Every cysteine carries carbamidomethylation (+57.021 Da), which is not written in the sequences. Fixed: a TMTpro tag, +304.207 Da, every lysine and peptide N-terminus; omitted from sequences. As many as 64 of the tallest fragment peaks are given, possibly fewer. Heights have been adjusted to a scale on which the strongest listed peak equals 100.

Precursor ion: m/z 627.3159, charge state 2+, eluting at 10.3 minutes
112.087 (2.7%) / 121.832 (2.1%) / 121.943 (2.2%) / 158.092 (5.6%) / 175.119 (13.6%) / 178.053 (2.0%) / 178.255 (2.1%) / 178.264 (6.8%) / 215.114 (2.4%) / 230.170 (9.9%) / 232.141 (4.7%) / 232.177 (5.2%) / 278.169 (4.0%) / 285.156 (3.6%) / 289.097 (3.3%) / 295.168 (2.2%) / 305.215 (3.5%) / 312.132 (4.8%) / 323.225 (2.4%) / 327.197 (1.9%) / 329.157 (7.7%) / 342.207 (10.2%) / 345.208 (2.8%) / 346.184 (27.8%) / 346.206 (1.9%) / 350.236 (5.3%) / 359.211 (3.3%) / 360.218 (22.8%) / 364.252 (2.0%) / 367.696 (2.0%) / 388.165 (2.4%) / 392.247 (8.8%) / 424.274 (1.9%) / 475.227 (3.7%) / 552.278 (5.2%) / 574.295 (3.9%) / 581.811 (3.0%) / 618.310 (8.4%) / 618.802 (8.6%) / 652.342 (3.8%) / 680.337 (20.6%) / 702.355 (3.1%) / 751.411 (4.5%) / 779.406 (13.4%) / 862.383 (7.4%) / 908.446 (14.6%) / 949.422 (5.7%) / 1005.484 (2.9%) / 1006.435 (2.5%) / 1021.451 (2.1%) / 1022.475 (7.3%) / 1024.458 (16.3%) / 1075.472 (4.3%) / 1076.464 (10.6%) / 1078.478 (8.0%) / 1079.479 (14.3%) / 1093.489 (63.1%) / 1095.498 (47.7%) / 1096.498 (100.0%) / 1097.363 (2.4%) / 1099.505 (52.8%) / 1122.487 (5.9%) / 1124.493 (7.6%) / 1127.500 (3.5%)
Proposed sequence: SCQVENGR
Reliability: 99%
Runners-up: none
Modifications: only the fixed ones
Error: +1.4 ppm
Explained intensity: 28%
Bonds covered: 7 of 7
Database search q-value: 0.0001
Neutral mass: 1252.617 Da
Order taken from the database: none
Peak assignments: 112.087 R-NH3 immonium; 158.092 y1-NH3+; 175.119 y1+; 215.114 y2-NH3+; 232.141 y2+; 305.215 tag ion; 329.157 y3-NH3+; 346.184 y3+; 364.252 a1+; 388.165 internal CQV; 392.247 b1+; 475.227 y4+; 552.278 b2+; 574.295 y5+; 618.310 precursor-H2O++; 618.802 precursor-NH3++; 652.342 a3+; 680.337 b3+; 702.355 y6+; 751.411 a4+; 779.406 b4+; 862.383 y7+; 908.446 b5+

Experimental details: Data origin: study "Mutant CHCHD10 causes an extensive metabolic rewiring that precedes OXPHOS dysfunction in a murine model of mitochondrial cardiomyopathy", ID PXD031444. The sample comes from Mus musculus. Recorded for this sample: material: heart. The sample was digested using trypsin. Instrument: Orbitrap Fusion Lumos (fragmentation by HCD).